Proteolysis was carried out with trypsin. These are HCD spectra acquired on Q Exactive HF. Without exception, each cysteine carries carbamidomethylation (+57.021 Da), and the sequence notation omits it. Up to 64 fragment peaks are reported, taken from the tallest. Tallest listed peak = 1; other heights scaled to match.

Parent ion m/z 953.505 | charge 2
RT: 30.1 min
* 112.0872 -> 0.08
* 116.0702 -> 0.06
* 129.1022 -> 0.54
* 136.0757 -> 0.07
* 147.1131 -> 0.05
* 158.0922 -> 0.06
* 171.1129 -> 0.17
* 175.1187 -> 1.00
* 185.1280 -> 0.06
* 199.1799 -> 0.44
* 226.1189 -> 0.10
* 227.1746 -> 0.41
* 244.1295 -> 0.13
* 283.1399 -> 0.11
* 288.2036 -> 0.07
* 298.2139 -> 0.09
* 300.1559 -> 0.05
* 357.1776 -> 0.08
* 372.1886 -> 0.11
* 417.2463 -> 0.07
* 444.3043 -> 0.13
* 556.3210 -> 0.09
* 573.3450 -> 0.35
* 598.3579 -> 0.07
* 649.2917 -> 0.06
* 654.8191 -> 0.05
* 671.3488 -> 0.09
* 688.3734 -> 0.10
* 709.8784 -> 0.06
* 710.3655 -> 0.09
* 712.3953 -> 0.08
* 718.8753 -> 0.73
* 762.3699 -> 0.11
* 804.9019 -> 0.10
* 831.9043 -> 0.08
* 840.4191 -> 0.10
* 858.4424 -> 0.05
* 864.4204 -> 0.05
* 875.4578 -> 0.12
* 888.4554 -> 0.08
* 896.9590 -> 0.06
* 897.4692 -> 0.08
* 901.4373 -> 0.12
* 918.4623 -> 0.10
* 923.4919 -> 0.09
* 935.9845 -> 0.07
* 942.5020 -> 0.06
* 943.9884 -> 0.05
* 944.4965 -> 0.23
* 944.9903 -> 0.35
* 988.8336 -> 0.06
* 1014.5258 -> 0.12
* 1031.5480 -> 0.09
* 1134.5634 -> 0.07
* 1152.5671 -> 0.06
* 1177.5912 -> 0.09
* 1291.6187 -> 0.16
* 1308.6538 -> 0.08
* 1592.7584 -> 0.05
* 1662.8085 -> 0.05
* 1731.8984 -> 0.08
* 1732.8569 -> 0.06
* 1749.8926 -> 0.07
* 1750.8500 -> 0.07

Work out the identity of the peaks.
175.1187 is y1, 718.8753 is y11++, 199.1799 is a2, 227.1746 is b2, 944.9903 is precursor-NH3++, 573.3450 is y4, 944.4965 is precursor-H2O++, 1291.6187 is y10-NH3, 444.3043 is y3, 244.1295 is int(DK), 901.4373 is y7-NH3, 1014.5258 is y8-NH3, 875.4578 is b8, 372.1886 is int(AGDK), 840.4191 is y14++, 804.9019 is y13++, 688.3734 is y5, 918.4623 is y7, 556.3210 is y4-NH3, 671.3488 is y5-NH3, 710.3655 is y11-NH3++, 1031.5480 is y8, 298.2139 is b3, 1177.5912 is y9-NH3, 712.3953 is b7, 1308.6538 is y10, 1731.8984 is b15, 888.4554 is y15-NH3++, 831.9043 is y14-NH3++, 357.1776 is int(LAGD), 112.0872 is R-NH3 immonium, 598.3579 is b6, 136.0757 is Y immonium, 709.8784 is y11-H2O++, 158.0922 is y1-NH3, 896.9590 is y15++, 185.1280 is int(LA), 1662.8085 is y14-NH3, 858.4424 is b8-NH3

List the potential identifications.
ILAGDKNYITEDELRR (confidence 0.99)

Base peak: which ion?
The ion at m/z 175.1187 is y1, corresponding to the last residue (R), charge 1+.

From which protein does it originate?
Alpha-actinin-1 (Actn1, Q7TPR4), residues 835 to 850.

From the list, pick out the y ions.
y1, y3, y4, y5, y7, y8, y10, y11, y13, y14 and y15.

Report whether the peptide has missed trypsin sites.
Missed cleavages: 2; C-terminal to K6 and R15.